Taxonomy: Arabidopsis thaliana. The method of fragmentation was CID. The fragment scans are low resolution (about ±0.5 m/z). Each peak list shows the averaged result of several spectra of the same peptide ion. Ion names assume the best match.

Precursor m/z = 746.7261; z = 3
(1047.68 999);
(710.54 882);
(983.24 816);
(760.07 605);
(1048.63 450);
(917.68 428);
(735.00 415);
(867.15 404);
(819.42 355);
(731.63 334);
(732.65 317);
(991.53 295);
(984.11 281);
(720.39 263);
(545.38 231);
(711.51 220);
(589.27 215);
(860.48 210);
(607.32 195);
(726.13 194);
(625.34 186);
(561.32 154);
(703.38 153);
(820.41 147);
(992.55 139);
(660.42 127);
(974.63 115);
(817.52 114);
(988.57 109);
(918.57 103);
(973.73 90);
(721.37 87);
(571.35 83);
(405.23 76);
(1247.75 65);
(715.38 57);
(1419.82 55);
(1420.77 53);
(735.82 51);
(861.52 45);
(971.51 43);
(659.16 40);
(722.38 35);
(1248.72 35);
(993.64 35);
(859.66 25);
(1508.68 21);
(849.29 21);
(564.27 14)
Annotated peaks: 561.32: y3 +NK(itraq4)R | 660.42: y4 +V | 731.63: y5 +A | 860.48: y6 +E | 988.57: y7 +Q | 545.38: y8++ +T | 1247.75: y10 +GT | 1419.82: y12 +GD | 710.54: y12++ | 760.07: y13++ +V | 867.15: y15++ +TI | 917.68: y16++ +T | 983.24: y17++ +M | 405.23: b2 +(itraq4)-EM | 607.32: b4 +TT | 720.39: b5 +I | 819.42: b6 +V | 991.53: b8 +GD | 971.51: y7-NH3 | 589.27: b4-H2O | 703.38: b5-NH3 | 721.37: b5 13C | 820.41: b6 13C | 861.52: y6 13C | 992.55: b8 13C | 1248.72: y10 13C | 1420.77: y12 13C
What it could be:
1. (itraq4)-EMTTIVGDGTTQEAVNK(itraq4)R: 99%
Theoretical neutral mass: 2237.1565 Da
Matched intensity: 63%
Cleavages seen: 13 of 17
Protein match: Chaperonin 60 subunit beta 2, chloroplastic (CPN60B2, Q9LJE4)
Position in protein: 378-395